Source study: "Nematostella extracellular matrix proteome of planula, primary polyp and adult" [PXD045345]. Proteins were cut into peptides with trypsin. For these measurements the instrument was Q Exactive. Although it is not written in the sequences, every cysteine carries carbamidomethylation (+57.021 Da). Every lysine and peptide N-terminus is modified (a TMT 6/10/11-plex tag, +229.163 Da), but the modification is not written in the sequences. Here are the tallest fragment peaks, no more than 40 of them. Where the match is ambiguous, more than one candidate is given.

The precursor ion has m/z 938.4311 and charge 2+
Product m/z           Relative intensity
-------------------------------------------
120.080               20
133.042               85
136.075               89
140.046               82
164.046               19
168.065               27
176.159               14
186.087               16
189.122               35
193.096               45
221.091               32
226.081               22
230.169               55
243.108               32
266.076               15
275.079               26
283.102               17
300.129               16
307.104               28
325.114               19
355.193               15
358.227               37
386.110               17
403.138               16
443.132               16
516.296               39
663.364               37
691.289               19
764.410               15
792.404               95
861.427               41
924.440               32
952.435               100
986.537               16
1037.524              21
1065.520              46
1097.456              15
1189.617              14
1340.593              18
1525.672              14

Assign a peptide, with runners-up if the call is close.
QGTFECICNQGYGL
Assignment confidence: 99%

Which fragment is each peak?
952.435 = b6; 792.404 = b5; 136.075 = immonium Y; 133.042 = immonium C(cam); 230.169 = intact tag; 1065.520 = b7; 193.096 = internal-GY-28; 516.296 = b3; 358.227 = b1; 663.364 = b4; 189.122 = y2; 924.440 = a6; 221.091 = internal-GY; 243.108 = internal-NQ; 275.079 = internal-CN; 1037.524 = a7; 120.080 = immonium F; 300.129 = internal-NQG; 403.138 = internal-CNQ; 186.087 = internal-QG; 764.410 = a5